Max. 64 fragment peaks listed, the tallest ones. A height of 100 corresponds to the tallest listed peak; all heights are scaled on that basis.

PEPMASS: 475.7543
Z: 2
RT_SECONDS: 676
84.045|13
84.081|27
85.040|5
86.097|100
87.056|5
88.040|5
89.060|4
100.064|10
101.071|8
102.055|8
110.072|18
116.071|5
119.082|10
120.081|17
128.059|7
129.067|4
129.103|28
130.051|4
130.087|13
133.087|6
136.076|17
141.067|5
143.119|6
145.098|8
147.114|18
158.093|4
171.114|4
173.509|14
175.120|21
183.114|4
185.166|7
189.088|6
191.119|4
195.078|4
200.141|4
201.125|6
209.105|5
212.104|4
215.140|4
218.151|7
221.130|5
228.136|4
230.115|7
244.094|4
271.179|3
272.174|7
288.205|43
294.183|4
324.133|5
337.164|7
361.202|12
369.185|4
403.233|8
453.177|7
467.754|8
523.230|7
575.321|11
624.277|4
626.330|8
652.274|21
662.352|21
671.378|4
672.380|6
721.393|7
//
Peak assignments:
147.114  y1
294.183  y2
721.393  y6
361.202  y6^2
230.115  b2
129.103  y1-18
130.087  y1-17
212.104  b2-18
84.045  E-18 immonium
84.081  K-17 immonium
86.097  L/I immonium
87.056  N immonium
101.071  Q immonium
102.055  E immonium
120.081  F immonium
Match: TQALNEFK (0.80)

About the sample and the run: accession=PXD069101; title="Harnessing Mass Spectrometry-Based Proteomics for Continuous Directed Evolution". Organism of origin: Saccharomyces cerevisiae. The sample: method: nano C18 LC, Orbitrap Fusion DDA, label-free. Enzyme: trypsin. How were the ions fragmented? By HCD.